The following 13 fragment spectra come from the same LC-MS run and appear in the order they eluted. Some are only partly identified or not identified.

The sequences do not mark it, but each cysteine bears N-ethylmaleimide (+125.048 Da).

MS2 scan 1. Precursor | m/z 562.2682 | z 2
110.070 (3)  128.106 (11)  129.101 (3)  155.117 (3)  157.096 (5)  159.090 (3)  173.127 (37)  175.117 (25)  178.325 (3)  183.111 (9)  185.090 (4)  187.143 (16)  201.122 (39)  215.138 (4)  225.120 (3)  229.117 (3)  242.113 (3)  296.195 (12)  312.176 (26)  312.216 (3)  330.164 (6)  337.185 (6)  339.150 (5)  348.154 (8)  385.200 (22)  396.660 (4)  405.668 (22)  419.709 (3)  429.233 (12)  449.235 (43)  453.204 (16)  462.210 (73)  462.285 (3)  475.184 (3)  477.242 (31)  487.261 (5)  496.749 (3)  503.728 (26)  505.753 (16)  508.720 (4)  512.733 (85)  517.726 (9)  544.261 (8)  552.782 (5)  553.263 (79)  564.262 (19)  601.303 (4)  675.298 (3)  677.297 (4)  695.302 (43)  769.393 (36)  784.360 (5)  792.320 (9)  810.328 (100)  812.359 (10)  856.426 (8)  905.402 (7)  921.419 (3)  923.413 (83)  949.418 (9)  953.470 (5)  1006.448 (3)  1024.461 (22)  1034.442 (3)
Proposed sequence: VTIDMDHHR, probability 0.99
Chemical formula: C46H74N16O15S
Precursor error: -1.9 ppm
Precursor neutral mass: 1122.522 Da
Termini: one end was not made by the enzyme
Identified fragments:
ion	m/z
y1	175.117
y2	312.176
y3	449.235
y4	564.262
y5	695.302
y5++	348.154
y6	810.328
y6++	405.668
y7	923.413
y7++	462.210
y8	1024.461
y8++	512.733
b2	201.122
b4	429.233
b6	675.298
b7	812.359
b8	949.418
y5-H2O	677.297
y5-H2O++	339.150
y6-H2O	792.320
y6-H2O++	396.660
y7-H2O	905.402
y7-H2O++	453.204
y8-H2O	1006.448
y8-H2O++	503.728
b2-H2O	183.111
b3-H2O	296.195
a2	173.127
a7	784.360
a8	921.419
precursor-H2O++	553.263
int. TI-CO	187.143
int. TI	215.138
int. ID	229.117
int. TID	330.164
int. IDMD	475.184
imm(H)	110.070

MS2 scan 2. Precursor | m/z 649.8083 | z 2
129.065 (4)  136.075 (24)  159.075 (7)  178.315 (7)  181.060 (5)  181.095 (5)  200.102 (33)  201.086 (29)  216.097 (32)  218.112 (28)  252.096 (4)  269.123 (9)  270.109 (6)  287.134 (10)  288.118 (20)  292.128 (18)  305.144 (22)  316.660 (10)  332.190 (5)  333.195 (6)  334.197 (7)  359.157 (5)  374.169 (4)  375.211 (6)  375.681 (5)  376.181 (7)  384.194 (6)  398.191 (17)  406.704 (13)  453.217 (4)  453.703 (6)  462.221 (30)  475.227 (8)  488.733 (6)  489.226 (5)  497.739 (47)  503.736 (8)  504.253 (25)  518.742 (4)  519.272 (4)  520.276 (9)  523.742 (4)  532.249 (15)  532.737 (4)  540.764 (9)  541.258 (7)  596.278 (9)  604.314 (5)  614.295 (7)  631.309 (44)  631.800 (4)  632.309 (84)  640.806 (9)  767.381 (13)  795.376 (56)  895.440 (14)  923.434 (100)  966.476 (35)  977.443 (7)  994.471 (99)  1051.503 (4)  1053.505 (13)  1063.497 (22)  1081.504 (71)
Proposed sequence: RFAEQYQASQA, probability 0.99
Chemical formula: C56H83N17O19
Precursor error: -2.4 ppm
Precursor neutral mass: 1297.602 Da
Termini: one end was not made by the enzyme
Identified fragments:
ion	m/z
y2	218.112
y3	305.144
y4	376.181
b3	375.211
b4	504.253
b5	632.309
b5++	316.660
b6	795.376
b6++	398.191
b7	923.434
b7++	462.221
b8	994.471
b8++	497.739
b9	1081.504
b9++	541.258
y2-H2O	200.102
y2-NH3	201.086
y3-H2O	287.134
y3-NH3	288.118
y4-NH3	359.157
b7-H2O++	453.217
b7-NH3++	453.703
b8-NH3	977.443
b8-H2O++	488.733
b8-NH3++	489.226
b9-H2O	1063.497
b9-H2O++	532.249
b9-NH3++	532.737
b10-H2O++	596.278
a5	604.314
a6	767.381
a7	895.440
a8	966.476
a9	1053.505
precursor-H2O++	640.806
int. AS	159.075
int. SQ	216.097
int. QY	292.128
imm(Y)	136.075

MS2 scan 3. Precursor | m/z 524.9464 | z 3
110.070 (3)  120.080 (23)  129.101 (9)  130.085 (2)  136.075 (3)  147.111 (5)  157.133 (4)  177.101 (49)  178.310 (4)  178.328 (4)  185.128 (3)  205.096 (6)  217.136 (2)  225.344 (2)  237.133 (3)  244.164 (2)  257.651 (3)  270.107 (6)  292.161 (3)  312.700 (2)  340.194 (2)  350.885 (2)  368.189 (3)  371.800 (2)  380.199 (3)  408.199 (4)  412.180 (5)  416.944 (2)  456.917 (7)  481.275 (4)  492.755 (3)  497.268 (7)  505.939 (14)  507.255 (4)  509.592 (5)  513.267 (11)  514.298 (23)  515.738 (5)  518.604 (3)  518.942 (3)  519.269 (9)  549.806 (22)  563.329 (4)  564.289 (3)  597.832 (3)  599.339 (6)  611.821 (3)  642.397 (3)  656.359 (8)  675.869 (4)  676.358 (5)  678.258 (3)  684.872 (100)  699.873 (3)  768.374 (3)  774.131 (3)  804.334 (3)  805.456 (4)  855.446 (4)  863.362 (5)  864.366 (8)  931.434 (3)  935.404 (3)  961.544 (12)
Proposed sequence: GFGNVHGVYKPGNVK, probability 0.99
Chemical formula: C72H109N21O19
Precursor error: -2.2 ppm
Precursor neutral mass: 1571.817 Da
Termini: one end was not made by the enzyme
Identified fragments:
ion	m/z
y1	147.111
y5	514.298
y5++	257.651
y6	642.397
y7	805.456
y9	961.544
y9++	481.275
y10++	549.806
y11++	599.339
y12++	656.359
y13++	684.872
y13+++	456.917
y14+++	505.939
b2	205.096
b8	768.374
b9	931.434
y1-H2O	129.101
y1-NH3	130.085
y5-NH3	497.268
y13-NH3++	676.358
a2	177.101
precursor-H2O+++	518.942
precursor-NH3+++	519.269
int. VH	237.133
int. PGNV	368.189
int. GNVH	408.199
imm(H)	110.070
imm(F)	120.080
imm(Y)	136.075

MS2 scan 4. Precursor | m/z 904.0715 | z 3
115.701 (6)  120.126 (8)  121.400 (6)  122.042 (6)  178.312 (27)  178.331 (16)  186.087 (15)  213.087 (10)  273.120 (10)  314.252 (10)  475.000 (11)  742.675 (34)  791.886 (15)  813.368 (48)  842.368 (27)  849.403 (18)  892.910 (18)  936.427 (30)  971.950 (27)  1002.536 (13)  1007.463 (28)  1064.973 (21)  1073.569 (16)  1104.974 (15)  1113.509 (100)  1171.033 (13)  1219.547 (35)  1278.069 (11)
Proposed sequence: ANSPDPDAASSN[Deamidated]GNSNHAASAAAAGAGISR, probability 0.85
Chemical formula: C106H168N38O46
Precursor error: -1.8 ppm
Precursor neutral mass: 2709.193 Da
Identified fragments:
ion	m/z
y12	1002.536
y13	1073.569
y18++	791.886
y19++	849.403
y20++	892.910
y21++	936.427
y22++	971.950
y23++	1007.463
y24++	1064.973
y25++	1113.509
y26++	1171.033
y27++	1219.547
y27+++	813.368
b2	186.087
b3	273.120
int. PD	213.087

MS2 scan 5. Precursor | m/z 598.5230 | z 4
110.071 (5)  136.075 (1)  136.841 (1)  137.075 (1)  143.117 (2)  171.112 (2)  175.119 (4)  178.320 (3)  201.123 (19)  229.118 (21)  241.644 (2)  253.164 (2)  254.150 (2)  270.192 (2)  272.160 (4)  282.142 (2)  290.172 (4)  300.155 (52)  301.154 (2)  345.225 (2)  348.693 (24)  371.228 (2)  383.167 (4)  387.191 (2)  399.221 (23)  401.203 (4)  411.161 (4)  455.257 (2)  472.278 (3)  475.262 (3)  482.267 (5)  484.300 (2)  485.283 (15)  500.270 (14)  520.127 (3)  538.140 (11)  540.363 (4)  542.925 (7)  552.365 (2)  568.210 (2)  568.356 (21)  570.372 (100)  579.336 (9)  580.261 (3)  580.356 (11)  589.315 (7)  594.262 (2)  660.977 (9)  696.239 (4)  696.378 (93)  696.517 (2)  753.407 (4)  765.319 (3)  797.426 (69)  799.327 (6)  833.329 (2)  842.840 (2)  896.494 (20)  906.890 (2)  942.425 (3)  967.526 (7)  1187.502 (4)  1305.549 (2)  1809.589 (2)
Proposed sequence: SDAHPAADMRDDSLDSQPHVAR, probability 0.90
Chemical formula: C96H151N33O37S
Precursor error: -1.7 ppm
Organism: Rhodotorula toruloides
Precursor neutral mass: 2390.063 Da
Termini: one end was not made by the enzyme
Identified fragments:
ion	m/z
y1	175.119
y3	345.225
y4++	241.644
y5	579.336
y5++	290.172
y14+++	542.925
y17++	942.425
y18+++	660.977
b4	411.161
b8	765.319
b8++	383.167
b15++	799.327
b16++	842.840
b17++	906.890
precursor-NH3++++	594.262
imm(H)	110.071

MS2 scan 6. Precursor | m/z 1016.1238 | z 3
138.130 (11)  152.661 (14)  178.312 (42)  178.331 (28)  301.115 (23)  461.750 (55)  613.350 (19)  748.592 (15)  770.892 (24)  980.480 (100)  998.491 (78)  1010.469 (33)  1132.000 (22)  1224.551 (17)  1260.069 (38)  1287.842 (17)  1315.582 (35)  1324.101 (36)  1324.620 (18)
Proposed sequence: GGDAVQANAQDGSGYN[Deamidated]NANFATPPDGQRPR, probability 0.70; or GGDAVQANAQDGSGYNNAN[Deamidated]FATPPDGQRPR, probability 0.10; or GGDAVQANAQDGSGYNN[Deamidated]ANFATPPDGQRPR, probability 0.10
Localization is not certain.
Precursor neutral mass: 3045.350 Da
Identified fragments, taking the likeliest candidate:
ion	m/z
y5	613.350
y8++	461.750
y14++	770.892
y19++	1010.469
y23++	1224.551
y24++	1260.069
y25++	1324.101
b4	301.115
y25-NH3++	1315.582

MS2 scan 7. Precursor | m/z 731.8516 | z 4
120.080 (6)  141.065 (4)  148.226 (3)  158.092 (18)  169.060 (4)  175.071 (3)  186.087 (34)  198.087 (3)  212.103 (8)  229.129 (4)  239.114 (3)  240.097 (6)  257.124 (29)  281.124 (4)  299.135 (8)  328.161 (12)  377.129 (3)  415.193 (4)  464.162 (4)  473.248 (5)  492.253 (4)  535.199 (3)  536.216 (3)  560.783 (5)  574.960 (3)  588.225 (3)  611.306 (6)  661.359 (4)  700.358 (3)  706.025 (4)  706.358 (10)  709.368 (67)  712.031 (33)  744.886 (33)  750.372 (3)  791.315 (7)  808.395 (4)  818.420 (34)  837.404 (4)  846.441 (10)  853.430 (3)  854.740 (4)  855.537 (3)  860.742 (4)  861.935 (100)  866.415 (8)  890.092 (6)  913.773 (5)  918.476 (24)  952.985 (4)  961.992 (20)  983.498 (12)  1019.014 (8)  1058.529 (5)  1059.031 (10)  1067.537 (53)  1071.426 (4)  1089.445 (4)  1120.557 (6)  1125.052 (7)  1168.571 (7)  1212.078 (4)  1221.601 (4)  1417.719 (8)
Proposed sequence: NAAASSSSDPNSLSFAPVTHHNASGLTQR, probability 0.99
Chemical formula: C121H190N40O45
Precursor error: -1.2 ppm
Precursor neutral mass: 2923.377 Da
Termini: one end was not made by the enzyme
Identified fragments:
ion	m/z
y6	661.359
y8	846.441
y9	983.498
y9++	492.253
y10	1120.557
y10++	560.783
y11	1221.601
y11++	611.306
y13	1417.719
y13++	709.368
y13+++	473.248
y14++	744.886
y15++	818.420
y16++	861.935
y16+++	574.960
y17++	918.476
y18++	961.992
y19++	1019.014
y20++	1067.537
y20+++	712.031
y21++	1125.052
y21+++	750.372
y22++	1168.571
y23++	1212.078
y23+++	808.395
y24+++	837.404
y25+++	866.415
y26+++	890.092
y27+++	913.773
b2	186.087
b3	257.124
b4	328.161
b5	415.193
b9	791.315
b12	1089.445
y13-H2O++	700.358
y16-NH3++	853.430
y18-H2O++	952.985
y20-H2O++	1058.529
y20-NH3++	1059.031
b2-NH3	169.060
b3-H2O	239.114
b3-NH3	240.097
b12-H2O	1071.426
a2	158.092
a3	229.129
int. SS	175.071
int. PN	212.103
int. PNS-H2O	281.124
int. PNS	299.135
int. SSSD	377.129
imm(F)	120.080

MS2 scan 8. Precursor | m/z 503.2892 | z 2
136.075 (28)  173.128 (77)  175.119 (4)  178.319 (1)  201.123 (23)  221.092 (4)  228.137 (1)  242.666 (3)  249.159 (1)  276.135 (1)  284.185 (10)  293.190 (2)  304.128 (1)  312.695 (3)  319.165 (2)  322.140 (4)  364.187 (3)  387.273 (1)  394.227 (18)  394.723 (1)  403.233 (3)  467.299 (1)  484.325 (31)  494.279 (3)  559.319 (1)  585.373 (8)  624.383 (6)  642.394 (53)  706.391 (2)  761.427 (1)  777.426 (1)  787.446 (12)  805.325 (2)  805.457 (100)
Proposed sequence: SLYGTPVLR, probability 0.99
Chemical formula: C46H76N12O13
Precursor error: -1.6 ppm
Precursor neutral mass: 1004.564 Da
Termini: one end was not made by the enzyme
Identified fragments:
ion	m/z
y1	175.119
y3	387.273
y4	484.325
y4++	242.666
y5	585.373
y5++	293.190
y6	642.394
y7	805.457
y7++	403.233
b2	201.123
b3	364.187
y4-NH3	467.299
y5-H2O++	284.185
y6-H2O	624.383
y6-H2O++	312.695
y7-H2O	787.446
y7-H2O++	394.227
y7-NH3++	394.723
a2	173.128
int. YG	221.092
int. YGT-H2O	304.128
int. YGT	322.140
imm(Y)	136.075

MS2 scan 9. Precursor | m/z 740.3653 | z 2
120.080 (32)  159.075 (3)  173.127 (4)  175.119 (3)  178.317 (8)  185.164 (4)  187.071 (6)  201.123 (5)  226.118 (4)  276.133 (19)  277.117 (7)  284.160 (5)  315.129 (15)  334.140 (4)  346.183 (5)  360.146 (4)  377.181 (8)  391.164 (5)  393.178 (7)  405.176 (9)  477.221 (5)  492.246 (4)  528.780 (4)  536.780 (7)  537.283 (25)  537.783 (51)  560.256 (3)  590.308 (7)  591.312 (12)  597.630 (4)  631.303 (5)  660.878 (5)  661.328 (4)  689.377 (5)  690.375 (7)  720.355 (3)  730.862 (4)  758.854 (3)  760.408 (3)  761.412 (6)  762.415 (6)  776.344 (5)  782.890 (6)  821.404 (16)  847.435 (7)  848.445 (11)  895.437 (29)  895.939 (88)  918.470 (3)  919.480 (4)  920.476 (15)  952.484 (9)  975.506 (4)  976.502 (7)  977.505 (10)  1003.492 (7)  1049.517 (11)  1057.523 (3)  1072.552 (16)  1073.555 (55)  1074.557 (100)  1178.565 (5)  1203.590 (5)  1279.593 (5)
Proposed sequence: AGFEPGASAVLMNGR via the M+3 peak, probability 0.90
Chemical formula: C63H101N19O20S
Precursor neutral mass: 1478.716 Da (M+3 peak)
Identified fragments:
ion	m/z
y1	175.119
y3	346.183
y4	477.221
y5	590.308
y6	689.377
y7	760.408
y8	847.435
y9	918.470
y10	975.506
y11	1072.552
y11++	536.780
b3	276.133
b4	405.176
a4	377.181
imm(F)	120.080
y11++ 13C	537.283
y11++ 13C2	537.783
y5 13C	591.312
y6 13C	690.375
y7 13C	761.412
y7 13C2	762.415
y8 13C	848.445
y9 13C	919.480
y9 13C2	920.476
y10 13C	976.502
y10 13C2	977.505
y11 13C	1073.555
y11 13C2	1074.557

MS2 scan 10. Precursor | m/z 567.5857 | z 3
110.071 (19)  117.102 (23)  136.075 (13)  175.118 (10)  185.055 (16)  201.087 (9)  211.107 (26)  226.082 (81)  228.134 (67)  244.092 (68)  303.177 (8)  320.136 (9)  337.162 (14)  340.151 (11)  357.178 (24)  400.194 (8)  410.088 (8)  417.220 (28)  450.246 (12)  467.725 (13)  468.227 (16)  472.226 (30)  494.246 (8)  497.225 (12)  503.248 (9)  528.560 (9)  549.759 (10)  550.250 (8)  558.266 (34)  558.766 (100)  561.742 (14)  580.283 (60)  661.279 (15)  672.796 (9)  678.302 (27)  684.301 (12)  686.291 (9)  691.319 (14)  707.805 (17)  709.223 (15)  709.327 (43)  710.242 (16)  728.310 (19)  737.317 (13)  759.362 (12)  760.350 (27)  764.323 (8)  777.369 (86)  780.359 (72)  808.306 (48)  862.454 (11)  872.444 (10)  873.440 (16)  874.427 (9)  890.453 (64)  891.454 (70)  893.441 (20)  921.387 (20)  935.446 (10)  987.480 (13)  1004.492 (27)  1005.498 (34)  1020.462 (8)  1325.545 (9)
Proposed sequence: VQEALDVLAEYNQR with an iron(III) ion in place of three protons (+52.911 Da) (unlocalised), probability 0.90
Precursor neutral mass: 1699.735 Da
Identified fragments:
ion	m/z
y1	175.118
y2	303.177
y3	417.220
y4	580.283
y5	709.327
y6	780.359
y7	893.441
y11++	672.796
y12++	737.317
b2	228.134
b3	357.178
b6	709.223
b7	808.306
b8	921.387
y3-NH3	400.194
y5-H2O	691.319
y12-H2O++	728.310
b2-NH3	211.107
b3-NH3	340.151
imm(Y)	136.075

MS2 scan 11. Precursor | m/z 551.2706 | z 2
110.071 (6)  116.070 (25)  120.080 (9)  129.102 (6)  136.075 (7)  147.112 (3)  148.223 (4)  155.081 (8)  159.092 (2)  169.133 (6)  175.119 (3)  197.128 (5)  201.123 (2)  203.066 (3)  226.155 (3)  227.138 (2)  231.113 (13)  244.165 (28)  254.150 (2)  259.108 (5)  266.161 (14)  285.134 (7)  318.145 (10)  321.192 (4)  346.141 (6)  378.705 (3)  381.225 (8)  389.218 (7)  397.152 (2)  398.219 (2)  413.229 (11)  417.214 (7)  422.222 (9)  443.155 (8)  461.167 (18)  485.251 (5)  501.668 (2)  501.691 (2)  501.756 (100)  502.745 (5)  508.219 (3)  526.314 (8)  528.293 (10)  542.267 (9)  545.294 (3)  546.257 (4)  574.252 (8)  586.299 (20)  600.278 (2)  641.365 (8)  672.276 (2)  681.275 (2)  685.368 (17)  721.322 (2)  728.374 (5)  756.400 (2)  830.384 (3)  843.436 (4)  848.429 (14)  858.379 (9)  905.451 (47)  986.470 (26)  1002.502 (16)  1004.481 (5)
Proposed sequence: [Glu->pyro-Glu]-EFSDLFHKP, probability 0.70
Precursor neutral mass: 1100.527 Da
Identified fragments:
ion	m/z
y1	116.070
y2	244.165
y3	381.225
y4	528.293
y5++	321.192
y6	756.400
y6++	378.705
y7	843.436
y7++	422.222
b2	259.108
b3	346.141
b4	461.167
b5	574.252
b6	721.322
b7	858.379
b8	986.470
y2-H2O	226.155
y2-NH3	227.138
b4-H2O	443.155
a2	231.113
a3	318.145
a5	546.257
a7	830.384
precursor-H2O++	542.267
int. LFH	398.219
int. FHK	413.229
int. LFHK	526.314
imm(H)	110.071
imm(F)	120.080

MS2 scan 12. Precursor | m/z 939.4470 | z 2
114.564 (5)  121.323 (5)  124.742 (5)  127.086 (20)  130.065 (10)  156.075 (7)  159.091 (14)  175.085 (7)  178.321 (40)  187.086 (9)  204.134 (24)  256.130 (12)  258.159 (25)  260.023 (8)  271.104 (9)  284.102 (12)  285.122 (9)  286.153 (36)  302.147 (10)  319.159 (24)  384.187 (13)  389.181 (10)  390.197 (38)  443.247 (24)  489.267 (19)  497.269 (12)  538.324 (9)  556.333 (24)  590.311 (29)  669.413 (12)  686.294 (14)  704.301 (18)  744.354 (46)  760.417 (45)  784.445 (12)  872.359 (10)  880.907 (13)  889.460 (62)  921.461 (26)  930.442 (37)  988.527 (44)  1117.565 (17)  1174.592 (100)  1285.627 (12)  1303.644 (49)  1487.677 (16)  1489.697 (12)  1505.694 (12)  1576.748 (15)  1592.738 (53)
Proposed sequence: VWSW[Oxidation]EGEVEGLTVADGK, probability 0.35; or VW[Oxidation]SWEGEVEGLTVADGK, probability 0.25
Localization is not certain.
Precursor neutral mass: 1876.879 Da
Identified fragments, taking the likeliest candidate:
ion	m/z
y2	204.134
y3	319.159
y4	390.197
y5	489.267
y6	590.311
y8	760.417
y9	889.460
y10	988.527
y11	1117.565
y12	1174.592
y13	1303.644
y14	1505.694
y15	1592.738
b2	286.153
b5	704.301
y13-H2O	1285.627
y14-H2O++	744.354
y16-H2O++	880.907
b5-H2O	686.294
b7-H2O	872.359
a2	258.159
precursor-H2O++	930.442
imm(W)	159.091

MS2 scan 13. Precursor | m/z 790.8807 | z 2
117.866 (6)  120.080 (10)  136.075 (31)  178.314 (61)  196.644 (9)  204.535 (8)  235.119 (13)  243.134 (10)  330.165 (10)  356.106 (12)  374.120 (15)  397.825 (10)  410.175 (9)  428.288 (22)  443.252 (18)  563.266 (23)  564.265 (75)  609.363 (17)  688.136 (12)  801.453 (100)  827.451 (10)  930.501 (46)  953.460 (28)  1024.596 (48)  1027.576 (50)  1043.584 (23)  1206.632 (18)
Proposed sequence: EDEYLEPFEPAIK via the M+1 peak, probability 0.90
Chemical formula: C73H106N14O25
Organism: Rhodotorula toruloides
Precursor neutral mass: 1579.747 Da (M+1 peak)
Identified fragments:
ion	m/z
y4	428.288
y7	801.453
y8	930.501
y9	1043.584
y10	1206.632
b3	374.120
b3-H2O	356.106
imm(F)	120.080
imm(Y)	136.075

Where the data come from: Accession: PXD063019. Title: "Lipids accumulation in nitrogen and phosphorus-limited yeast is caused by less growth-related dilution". Organisms in this study: Yarrowia lipolytica and Rhodotorula toruloides. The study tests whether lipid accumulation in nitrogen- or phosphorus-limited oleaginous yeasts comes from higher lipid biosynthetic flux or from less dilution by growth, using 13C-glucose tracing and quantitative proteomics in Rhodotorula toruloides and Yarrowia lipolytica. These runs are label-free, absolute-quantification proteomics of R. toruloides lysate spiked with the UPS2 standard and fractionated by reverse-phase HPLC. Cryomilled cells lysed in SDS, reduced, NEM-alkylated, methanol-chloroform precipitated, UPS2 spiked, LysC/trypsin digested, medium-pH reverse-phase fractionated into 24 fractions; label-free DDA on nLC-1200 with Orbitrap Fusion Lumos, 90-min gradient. Recorded for this sample: strain: IFO0880; material: cells; method: label-free data-dependent acquisition, Orbitrap Fusion Lumos. Digestion: trypsin. Frag. method: HCD.